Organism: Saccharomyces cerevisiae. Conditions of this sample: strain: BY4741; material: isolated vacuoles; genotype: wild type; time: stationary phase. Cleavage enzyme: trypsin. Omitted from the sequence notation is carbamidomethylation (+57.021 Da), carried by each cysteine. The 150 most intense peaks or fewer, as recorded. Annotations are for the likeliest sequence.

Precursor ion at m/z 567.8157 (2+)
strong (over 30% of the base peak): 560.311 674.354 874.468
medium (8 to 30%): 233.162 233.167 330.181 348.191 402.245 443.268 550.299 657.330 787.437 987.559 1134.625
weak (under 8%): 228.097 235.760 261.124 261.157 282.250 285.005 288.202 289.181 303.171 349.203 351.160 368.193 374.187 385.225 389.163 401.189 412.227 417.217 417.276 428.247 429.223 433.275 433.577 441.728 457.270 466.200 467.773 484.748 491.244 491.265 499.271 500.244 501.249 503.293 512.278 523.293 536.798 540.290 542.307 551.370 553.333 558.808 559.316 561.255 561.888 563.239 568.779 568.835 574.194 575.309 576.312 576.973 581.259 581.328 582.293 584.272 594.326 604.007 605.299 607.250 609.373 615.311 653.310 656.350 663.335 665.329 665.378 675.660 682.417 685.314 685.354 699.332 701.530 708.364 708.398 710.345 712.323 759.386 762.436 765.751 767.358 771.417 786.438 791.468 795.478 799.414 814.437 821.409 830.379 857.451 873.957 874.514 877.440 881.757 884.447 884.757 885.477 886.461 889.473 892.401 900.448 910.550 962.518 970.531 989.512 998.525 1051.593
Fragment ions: y2 288.202 | y3 402.245 | y4 503.293 | y5 560.311 | y6 674.354 | y7 787.437 | y8 874.468 | y9 987.559 | b2 261.157 | b3 348.191 | b5 575.309 | y3-NH3 385.225 | y5-H2O 542.307 | y6-H2O 656.350 | y6-NH3 657.330 | y8-NH3 857.451 | y8-NH3 2+ 429.223 | y9-NH3 970.531 | b3-H2O 330.181 | b4-H2O 443.268 | b6-NH3 615.311 | a2 233.167 | prec-H2O 2+ 558.808 | prec 1134.625 | internal LSLN 428.247
Rank 1: FLSLNGTNLR
Certainty: 0.99
PTMs: none | Precursor mass error: -2.2 ppm | Matched intensity: 63% | Cleavages seen: 8 of 9 | From protein: MAP-homologous protein 1 (MHP1, P43638) | Location: 896-905 | Species: Saccharomyces cerevisiae | Order not fixed by the main ion series: L9-R10